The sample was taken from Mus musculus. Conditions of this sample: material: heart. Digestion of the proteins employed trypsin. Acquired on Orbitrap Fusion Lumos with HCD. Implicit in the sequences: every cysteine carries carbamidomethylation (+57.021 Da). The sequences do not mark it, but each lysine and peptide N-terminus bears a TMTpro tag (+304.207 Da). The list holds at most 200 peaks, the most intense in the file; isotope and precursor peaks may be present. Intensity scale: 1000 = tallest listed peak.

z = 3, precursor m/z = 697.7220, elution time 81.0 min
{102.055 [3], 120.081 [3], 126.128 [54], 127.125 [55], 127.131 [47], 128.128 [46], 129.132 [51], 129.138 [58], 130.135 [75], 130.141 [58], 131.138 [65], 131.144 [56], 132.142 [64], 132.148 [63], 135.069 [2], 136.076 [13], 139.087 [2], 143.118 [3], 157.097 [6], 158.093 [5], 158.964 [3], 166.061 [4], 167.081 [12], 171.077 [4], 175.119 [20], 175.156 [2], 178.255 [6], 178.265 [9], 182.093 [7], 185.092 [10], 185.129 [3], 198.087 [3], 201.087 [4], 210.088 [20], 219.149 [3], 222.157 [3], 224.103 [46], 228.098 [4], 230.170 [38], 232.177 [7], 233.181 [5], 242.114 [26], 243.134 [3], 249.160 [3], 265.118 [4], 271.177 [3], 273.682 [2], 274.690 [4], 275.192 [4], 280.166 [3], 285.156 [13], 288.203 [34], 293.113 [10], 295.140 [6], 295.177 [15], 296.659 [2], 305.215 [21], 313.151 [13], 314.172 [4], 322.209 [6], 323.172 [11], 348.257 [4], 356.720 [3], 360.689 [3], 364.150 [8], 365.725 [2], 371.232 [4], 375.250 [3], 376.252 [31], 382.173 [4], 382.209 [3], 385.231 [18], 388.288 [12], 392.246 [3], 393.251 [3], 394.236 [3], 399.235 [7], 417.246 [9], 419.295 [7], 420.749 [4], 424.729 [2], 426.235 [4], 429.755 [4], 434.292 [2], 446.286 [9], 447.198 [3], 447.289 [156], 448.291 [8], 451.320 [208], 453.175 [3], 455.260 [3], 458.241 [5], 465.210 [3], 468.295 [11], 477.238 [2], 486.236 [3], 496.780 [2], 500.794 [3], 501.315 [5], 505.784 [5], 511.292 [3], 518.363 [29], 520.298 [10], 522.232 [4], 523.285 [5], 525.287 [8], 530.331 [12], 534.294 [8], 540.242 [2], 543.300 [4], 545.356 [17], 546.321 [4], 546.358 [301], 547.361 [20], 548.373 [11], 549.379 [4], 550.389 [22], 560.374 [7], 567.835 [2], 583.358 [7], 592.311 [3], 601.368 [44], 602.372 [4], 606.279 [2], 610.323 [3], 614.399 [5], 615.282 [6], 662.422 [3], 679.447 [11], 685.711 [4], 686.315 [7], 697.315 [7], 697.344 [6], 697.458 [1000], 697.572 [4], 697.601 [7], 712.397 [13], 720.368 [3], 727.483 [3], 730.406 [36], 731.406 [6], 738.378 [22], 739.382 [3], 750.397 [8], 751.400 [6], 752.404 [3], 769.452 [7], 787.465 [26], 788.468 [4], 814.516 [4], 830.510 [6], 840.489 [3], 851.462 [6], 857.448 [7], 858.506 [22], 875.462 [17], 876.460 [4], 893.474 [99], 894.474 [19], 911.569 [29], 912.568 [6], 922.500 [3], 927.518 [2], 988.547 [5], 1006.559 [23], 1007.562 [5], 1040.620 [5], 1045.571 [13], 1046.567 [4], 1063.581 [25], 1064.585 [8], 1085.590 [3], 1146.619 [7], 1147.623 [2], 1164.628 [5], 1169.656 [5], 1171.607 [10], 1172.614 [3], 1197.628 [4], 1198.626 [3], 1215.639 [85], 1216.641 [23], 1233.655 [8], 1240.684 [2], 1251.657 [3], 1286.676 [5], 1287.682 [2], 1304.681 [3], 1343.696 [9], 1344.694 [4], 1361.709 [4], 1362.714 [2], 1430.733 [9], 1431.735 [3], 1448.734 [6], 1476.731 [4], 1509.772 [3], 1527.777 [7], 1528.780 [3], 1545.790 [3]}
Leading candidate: SMSQLAEEPSLLVQVR 0.90
Monoisotopic mass: 2090.1366 Da | Precursor mass error: +3.6 ppm | Share of listed intensity explained: 21% | Backbone bonds with an ion: 13 of 15 | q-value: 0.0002 | Measured neutral mass: 2090.144 Da | Stretches of unproven order: V13-V15
Annotation:
102.055	imm(E)
126.128	reporter
127.125	reporter
127.131	reporter
128.128	reporter
129.132	reporter
129.138	reporter
130.135	reporter
130.141	reporter
131.138	reporter
131.144	reporter
132.142	reporter
132.148	reporter
158.093	y1-NH3+
175.119	y1+
305.215	whole tag
392.246	b1+
501.315	y4+
523.285	b2+
592.311	b3-H2O+
610.323	b3+
614.399	y5+
720.368	b4-H2O+
727.483	y6+
738.378	b4+
739.382	b4+ isotope
814.516	y7+
851.462	b5+
911.569	y8+
912.568	y8+ isotope
922.500	b6+
1040.620	y9+
1169.656	y10+
1240.684	y11+